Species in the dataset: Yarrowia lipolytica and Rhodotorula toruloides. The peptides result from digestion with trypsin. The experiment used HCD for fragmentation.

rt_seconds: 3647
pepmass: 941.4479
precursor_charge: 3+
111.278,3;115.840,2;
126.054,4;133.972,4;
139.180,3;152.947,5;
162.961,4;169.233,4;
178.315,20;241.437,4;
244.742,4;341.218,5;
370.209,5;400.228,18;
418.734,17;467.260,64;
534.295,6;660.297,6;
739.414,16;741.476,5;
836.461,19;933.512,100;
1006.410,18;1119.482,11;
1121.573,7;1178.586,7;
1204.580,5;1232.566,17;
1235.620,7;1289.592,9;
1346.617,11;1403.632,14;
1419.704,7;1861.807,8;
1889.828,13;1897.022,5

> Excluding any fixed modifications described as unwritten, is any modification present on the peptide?
None to report.

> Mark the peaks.
400.228 -> y3; 739.414 -> y6; 370.209 -> y6++; 836.461 -> y7; 418.734 -> y7++; 933.512 -> y8; 467.260 -> y8++; 1121.573 -> y10; 1178.586 -> y11; 1235.620 -> y12; 1419.704 -> y14; 660.297 -> b6; 1006.410 -> b10; 1119.482 -> b11; 1232.566 -> b12; 1289.592 -> b13; 1346.617 -> b14; 1403.632 -> b15; 1889.828 -> b21; 1204.580 -> a12; 341.218 -> int LLGG; 534.295 -> int PPPLE

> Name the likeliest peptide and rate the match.
1) RETDASGSSDLLGGGPSGGGMPPPLEPQR (99%)

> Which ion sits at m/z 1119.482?
The signal at m/z 1119.482 is annotated b11: the first 11 residues (RETDASGSSDL), charge 1+.